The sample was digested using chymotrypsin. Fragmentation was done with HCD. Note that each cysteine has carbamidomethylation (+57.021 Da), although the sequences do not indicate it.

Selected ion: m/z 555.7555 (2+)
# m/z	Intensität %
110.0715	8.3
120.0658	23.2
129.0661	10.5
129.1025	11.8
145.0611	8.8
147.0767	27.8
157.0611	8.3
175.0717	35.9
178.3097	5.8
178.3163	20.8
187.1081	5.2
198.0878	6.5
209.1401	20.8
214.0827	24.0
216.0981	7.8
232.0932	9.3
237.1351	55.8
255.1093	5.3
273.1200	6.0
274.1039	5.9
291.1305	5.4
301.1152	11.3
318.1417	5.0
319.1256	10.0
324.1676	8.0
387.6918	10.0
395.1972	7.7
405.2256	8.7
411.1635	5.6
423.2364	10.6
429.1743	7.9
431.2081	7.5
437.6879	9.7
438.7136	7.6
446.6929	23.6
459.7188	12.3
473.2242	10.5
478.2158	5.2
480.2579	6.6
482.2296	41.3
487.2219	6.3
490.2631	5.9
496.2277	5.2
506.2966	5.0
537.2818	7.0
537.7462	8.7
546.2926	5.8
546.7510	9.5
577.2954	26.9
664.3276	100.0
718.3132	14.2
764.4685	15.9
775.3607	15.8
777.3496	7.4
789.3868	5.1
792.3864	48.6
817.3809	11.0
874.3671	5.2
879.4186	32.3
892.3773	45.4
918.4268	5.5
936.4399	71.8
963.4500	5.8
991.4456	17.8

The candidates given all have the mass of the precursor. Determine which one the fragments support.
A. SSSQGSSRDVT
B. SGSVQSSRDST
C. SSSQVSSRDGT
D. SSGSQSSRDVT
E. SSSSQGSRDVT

D, namely SSGSQSSRDVT. Totals of matched b and y ions: 11 for A, 8 for B, 5 for C, 15 for D and 10 for E.

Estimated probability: 99%
Interpreted peaks: 120.0658 [y(1)], 145.0611 [int. SG], 147.0767 [a(2)], 157.0611 [b(2)-H2O], 175.0717 [b(2)], 198.0878 [int. SQ-H2O], 214.0827 [b(3)-H2O], 216.0981 [int. SQ], 232.0932 [b(3)], 255.1093 [int. GSQ-H2O], 273.1200 [int. GSQ], 291.1305 [a(4)], 301.1152 [b(4)-H2O], 319.1256 [b(4)], 387.6918 [y(7)-H2O^2], 429.1743 [b(5)-H2O], 431.2081 [y(8)-H2O^2], 437.6879 [b(9)-H2O^2], 446.6929 [b(9)^2], 459.7188 [y(9)-H2O^2], 487.2219 [b(10)-H2O^2], 490.2631 [y(4)], 496.2277 [b(10)^2], 546.7510 [parent-H2O^2], 577.2954 [y(5)], 664.3276 [y(6)], 775.3607 [y(7)-NH3], 777.3496 [b(8)], 792.3864 [y(7)], 874.3671 [b(9)-H2O], 879.4186 [y(8)], 892.3773 [b(9)], 918.4268 [y(9)-H2O], 936.4399 [y(9)], 963.4500 [a(10)], 991.4456 [b(10)]